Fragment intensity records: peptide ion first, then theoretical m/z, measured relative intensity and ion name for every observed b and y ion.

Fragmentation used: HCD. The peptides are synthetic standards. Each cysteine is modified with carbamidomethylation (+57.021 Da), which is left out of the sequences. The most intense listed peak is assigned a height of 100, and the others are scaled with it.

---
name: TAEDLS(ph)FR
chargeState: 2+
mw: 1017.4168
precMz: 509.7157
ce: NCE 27
mz_array: [173.092, 175.119, 302.135, 322.187, 417.162, 459.192, 489.186, 602.270, 717.297, 846.339, 917.376]
intensity_array: [100, 10, 13, 16, 6, 3, 13, 9, 29, 46, 12]
ann: ["b2", "y1", "b3", "y2", "b4", "y7++", "y3", "y4", "y5", "y6", "y7"]

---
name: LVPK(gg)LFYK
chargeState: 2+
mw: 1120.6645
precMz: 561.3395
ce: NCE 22
mz_array: [213.160, 455.263, 504.797, 909.519]
intensity_array: [14, 100, 1, 35]
ann: ["b2", "y6++", "y7++", "y6"]

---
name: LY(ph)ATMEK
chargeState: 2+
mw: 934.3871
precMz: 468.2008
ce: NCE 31
mz_array: [147.113, 276.155, 357.121, 407.196, 428.158, 508.244, 529.206, 579.281, 660.246, 822.310]
intensity_array: [55, 28, 52, 28, 24, 24, 30, 72, 2, 100]
ann: ["y1", "y2", "b2", "y3", "b3", "y4", "b4", "y5", "b5", "y6"]

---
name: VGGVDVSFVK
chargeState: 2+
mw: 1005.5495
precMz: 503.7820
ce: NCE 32
mz_array: [147.113, 157.097, 214.119, 246.181, 313.187, 393.250, 428.214, 480.282, 579.350, 694.377, 761.383, 793.445, 850.467, 907.488]
intensity_array: [7, 31, 24, 8, 2, 9, 6, 22, 18, 48, 3, 7, 36, 100]
ann: ["y1", "b2", "b3", "y2", "b4", "y3", "b5", "y4", "y5", "y6", "b8", "y7", "y8", "y9"]

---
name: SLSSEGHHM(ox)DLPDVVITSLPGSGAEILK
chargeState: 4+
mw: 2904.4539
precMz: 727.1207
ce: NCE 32
mz_array: [147.113, 201.123, 260.197, 373.281, 436.248, 502.324, 549.219, 605.761, 612.293, 630.382, 654.288, 711.801, 717.414, 761.336, 774.436, 782.411, 810.870, 867.412, 871.488, 961.452, 984.572, 1071.604, 1097.432, 1172.652, 1210.516, 1285.736, 1521.664, 1620.732]
intensity_array: [5, 5, 4, 2, 37, 2, 2, 9, 13, 4, 2, 49, 6, 97, 13, 2, 97, 13, 100, 1, 3, 3, 2, 3, 10, 1, 1, 1]
ann: ["y1", "b2", "y2", "y3", "y9++", "y4", "b10++", "b11++", "b17+++", "y6", "b12++", "b13++", "y7", "b14++", "y8", "y22+++", "b15++", "b16++", "y9", "b18++", "y10", "y11", "b10", "y12", "b11", "y13", "b14", "b15"]

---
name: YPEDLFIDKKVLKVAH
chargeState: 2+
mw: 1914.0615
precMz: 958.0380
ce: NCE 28
mz_array: [156.077, 227.114, 261.123, 326.182, 390.166, 454.277, 505.193, 567.361, 618.277, 666.430, 705.945, 731.403, 763.459, 765.345, 794.525, 795.451, 827.980, 844.985, 876.506, 878.429, 880.503, 922.620, 993.456, 1037.647, 1121.551, 1150.731, 1249.646, 1297.799, 1348.715, 1410.883, 1461.799, 1525.910, 1589.894, 1654.953, 1688.962, 1759.999]
intensity_array: [84, 73, 9, 36, 8, 21, 27, 16, 22, 12, 20, 3, 22, 17, 14, 11, 15, 40, 54, 8, 100, 31, 30, 24, 9, 24, 12, 23, 12, 8, 13, 6, 9, 4, 13, 16]
ann: ["y1", "y2", "b2", "y3", "b3", "y4", "b4", "y5", "b5", "y6", "y12++", "b12++", "y13++", "b6", "y7", "b13++", "y14++", "b14++", "y15++", "b7", "b15++", "y8", "b8", "y9", "b9", "y10", "b10", "y11", "b11", "y12", "b12", "y13", "b13", "y14", "b14", "b15"]